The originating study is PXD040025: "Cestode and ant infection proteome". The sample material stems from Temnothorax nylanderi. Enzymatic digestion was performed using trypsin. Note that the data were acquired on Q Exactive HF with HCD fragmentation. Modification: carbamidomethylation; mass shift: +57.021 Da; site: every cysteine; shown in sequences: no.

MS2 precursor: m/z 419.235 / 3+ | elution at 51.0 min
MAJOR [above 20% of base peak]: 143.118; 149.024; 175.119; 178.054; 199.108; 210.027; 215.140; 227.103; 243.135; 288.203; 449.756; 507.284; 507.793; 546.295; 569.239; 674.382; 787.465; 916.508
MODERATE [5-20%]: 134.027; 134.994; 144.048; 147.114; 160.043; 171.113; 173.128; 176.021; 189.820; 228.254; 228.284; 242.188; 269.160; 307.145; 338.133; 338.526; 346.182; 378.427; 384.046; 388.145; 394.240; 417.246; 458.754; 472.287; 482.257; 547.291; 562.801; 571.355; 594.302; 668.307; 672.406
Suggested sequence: LEPELKEELR
Assignment confidence: 99%
Competing matches: none in contention
Intensity explained: 59% | Backbone bonds with an ion: 8 of 9 | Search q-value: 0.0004 | Protein: Structure-specific endonuclease subunit SLX1 homolog (DBV15_02247, A0A4S2KTV7) | Order not fixed by the main ion series: L1-E2
Peak labels:
- y1, 175.119
- EP-CO internal, 199.108
- a2, 215.140
- EP internal, 227.103
- LK internal, 242.188
- b2, 243.135
- y2, 288.203
- y8+++, 338.526
- y6++, 394.240
- y3, 417.246
- y7-H2O++, 449.756
- y7++, 458.754
- y8++, 507.284
- y4, 546.295
- y9-H2O++, 562.801
- y5, 674.382
- y6, 787.465
- y7, 916.508